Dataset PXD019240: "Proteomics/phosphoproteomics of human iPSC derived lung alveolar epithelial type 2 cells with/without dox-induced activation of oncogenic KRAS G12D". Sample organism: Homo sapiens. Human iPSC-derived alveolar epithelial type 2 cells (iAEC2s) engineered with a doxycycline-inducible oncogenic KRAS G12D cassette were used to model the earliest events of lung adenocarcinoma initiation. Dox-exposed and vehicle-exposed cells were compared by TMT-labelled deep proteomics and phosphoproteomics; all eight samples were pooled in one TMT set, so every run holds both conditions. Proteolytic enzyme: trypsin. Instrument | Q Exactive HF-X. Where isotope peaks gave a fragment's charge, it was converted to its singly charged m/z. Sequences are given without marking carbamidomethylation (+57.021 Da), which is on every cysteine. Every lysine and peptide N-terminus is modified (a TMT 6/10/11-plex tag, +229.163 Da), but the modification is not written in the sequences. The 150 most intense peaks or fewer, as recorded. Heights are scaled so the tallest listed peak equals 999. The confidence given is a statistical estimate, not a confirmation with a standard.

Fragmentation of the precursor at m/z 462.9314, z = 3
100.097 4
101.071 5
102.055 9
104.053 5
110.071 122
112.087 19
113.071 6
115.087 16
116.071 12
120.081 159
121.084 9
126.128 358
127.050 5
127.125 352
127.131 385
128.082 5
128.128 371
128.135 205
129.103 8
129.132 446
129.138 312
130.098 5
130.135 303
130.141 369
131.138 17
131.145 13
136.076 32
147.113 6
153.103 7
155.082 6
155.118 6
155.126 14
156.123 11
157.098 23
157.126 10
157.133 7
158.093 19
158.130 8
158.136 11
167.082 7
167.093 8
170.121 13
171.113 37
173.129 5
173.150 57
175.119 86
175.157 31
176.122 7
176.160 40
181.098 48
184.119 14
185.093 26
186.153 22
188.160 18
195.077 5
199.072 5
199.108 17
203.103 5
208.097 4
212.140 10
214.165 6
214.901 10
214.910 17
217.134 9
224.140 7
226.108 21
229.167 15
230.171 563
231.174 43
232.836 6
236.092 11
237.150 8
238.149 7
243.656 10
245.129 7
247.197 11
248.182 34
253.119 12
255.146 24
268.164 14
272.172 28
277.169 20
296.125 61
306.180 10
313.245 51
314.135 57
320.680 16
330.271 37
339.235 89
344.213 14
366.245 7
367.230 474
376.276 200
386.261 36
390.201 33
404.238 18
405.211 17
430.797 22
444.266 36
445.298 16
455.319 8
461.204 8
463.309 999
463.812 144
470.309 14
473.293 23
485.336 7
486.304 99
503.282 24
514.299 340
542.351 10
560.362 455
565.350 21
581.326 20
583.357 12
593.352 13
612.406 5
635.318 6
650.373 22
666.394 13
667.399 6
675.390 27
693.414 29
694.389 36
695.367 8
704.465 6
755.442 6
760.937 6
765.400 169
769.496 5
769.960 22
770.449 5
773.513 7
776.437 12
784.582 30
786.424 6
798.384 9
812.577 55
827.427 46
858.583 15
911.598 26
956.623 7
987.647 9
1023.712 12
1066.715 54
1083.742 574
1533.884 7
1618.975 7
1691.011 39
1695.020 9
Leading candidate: HFPTDPSK (0.99)
Formula: C58[13C]8H101N13[15N]2O17
Intensity explained: 64%
Bond coverage: 6 of 7
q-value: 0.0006
From protein: Pre-mRNA-splicing factor 18 (PRPF18, Q99633)
Position in protein: 328-335
Taxon: Homo sapiens
Observed mass: 1385.772 Da
Order not shown by the fragments: P6-S7
What each peak is: 230.171 -> tag ion, 367.230 -> b1, 560.362 -> y3, 129.132 -> tag reporter, 127.131 -> tag reporter, 128.128 -> tag reporter, 130.141 -> tag reporter, 126.128 -> tag reporter, 127.125 -> tag reporter, 514.299 -> b2, 129.138 -> tag reporter, 130.135 -> tag reporter, 128.135 -> tag reporter, 376.276 -> y1, 120.081 -> imm F, 110.071 -> imm H, 486.304 -> a2, 339.235 -> a1, 296.125 -> int PTD-H2O, 314.135 -> int PTD, 181.098 -> int PT-H2O, 827.427 -> b5, 231.174 -> tag ion M+1, 171.113 -> int PT-CO, 694.389 -> b4-H2O, 272.172 -> y3-NH3 2+, 675.390 -> y4, 185.093 -> int PS, 157.098 -> int PS-CO, 199.108 -> int PT, 131.138 -> tag reporter, 405.211 -> b5-H2O 2+, 445.298 -> y2-H2O, 184.119 -> b1 2+, 131.145 -> tag reporter, 583.357 -> a3, 776.437 -> y5, 542.351 -> y3-H2O, 306.180 -> b3 2+, 217.134 -> int FP-CO, 121.084 -> imm F M+1, 461.204 -> int FPTD, 245.129 -> int FP, 167.082 -> int PS-H2O